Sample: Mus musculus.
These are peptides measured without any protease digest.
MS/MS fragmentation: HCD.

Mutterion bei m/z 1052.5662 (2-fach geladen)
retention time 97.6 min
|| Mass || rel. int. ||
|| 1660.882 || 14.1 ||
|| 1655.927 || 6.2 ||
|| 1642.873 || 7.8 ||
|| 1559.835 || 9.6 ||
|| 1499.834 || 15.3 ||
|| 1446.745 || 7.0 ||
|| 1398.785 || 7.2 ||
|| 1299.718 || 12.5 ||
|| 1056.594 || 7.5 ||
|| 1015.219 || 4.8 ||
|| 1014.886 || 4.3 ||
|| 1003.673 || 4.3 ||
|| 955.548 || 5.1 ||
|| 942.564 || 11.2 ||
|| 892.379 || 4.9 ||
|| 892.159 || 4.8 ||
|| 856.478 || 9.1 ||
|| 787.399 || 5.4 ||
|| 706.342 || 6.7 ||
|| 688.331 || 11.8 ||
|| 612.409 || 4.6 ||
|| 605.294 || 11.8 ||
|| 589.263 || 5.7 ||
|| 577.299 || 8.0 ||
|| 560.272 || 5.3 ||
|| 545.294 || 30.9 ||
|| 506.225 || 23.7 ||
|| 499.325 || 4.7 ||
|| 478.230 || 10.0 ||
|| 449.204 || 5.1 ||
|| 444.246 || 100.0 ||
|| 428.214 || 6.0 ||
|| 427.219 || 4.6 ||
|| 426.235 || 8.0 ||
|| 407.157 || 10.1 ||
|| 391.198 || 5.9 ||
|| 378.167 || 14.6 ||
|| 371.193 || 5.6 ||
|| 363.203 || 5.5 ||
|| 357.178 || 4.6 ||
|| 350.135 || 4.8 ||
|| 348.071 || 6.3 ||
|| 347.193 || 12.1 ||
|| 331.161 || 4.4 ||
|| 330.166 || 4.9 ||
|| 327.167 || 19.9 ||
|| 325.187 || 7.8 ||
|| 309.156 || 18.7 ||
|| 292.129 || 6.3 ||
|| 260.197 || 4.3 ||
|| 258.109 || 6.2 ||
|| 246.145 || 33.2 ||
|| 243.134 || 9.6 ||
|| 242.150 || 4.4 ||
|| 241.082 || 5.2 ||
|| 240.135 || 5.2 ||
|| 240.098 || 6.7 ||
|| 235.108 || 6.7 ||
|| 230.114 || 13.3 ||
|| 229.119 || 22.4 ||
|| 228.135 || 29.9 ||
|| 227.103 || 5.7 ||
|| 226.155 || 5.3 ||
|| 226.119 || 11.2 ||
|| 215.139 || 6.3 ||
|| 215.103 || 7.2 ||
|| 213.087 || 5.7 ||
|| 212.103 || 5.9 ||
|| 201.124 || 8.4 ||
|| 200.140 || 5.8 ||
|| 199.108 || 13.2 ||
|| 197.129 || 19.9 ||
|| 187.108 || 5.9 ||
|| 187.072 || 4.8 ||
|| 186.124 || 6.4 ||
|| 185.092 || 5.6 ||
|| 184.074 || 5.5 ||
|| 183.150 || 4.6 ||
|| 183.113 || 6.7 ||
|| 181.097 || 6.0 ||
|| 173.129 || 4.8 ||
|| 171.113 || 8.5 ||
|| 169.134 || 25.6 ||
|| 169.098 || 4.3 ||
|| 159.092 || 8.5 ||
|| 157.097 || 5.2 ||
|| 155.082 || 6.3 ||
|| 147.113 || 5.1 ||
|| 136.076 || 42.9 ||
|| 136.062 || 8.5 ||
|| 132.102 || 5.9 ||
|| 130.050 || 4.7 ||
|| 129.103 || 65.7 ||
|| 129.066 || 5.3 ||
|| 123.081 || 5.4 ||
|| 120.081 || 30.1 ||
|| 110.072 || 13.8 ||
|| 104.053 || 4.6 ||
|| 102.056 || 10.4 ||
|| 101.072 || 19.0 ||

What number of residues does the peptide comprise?
It has 20 residues.

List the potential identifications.
VDYAGVTVDELGKVLTPTQV (very strong, 99%)

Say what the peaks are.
{"444.246": "y4", "129.103": "internal GV-CO", "136.076": "immonium Y", "246.145": "y2", "545.294": "y5", "228.135": "y2-H2O", "506.225": "b5", "229.119": "y2-NH3", "327.167": "internal PTQ", "197.129": "internal LT-H2O", "101.072": "immonium Q", "309.156": "internal PTQ-H2O", "1499.834": "y14", "378.167": "b3", "1660.882": "b16", "230.114": "internal TQ", "199.108": "internal TP", "1299.718": "y12", "347.193": "y3", "605.294": "b6", "688.331": "b7-H2O", "942.564": "y9", "102.056": "immonium E", "407.157": "internal DYAG", "478.230": "a5", "243.134": "internal EL", "1559.835": "b15", "171.113": "internal LG", "201.124": "internal VT", "577.299": "a6", "426.235": "y4-H2O", "1642.873": "b16-H2O", "215.103": "b2", "1398.785": "y13", "1446.745": "b14", "706.342": "b7", "183.113": "internal VT-H2O", "235.108": "internal YA", "186.124": "internal GK", "292.129": "internal YAG", "215.139": "internal LT", "1655.927": "y16", "181.097": "internal TP-H2O", "428.214": "internal TPTQ", "212.103": "internal TQ-H2O", "187.108": "a2", "391.198": "internal YAGV", "787.399": "b8-H2O", "129.066": "internal AG", "157.097": "internal GV", "449.204": "b4", "330.166": "y3-NH3", "350.135": "internal DYA", "173.129": "internal VT-CO", "427.219": "y4-NH3"}

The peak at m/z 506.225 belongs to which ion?
The annotation at m/z 506.225 is b5, which stands for the first 5 residues (VDYAG), charge 1+.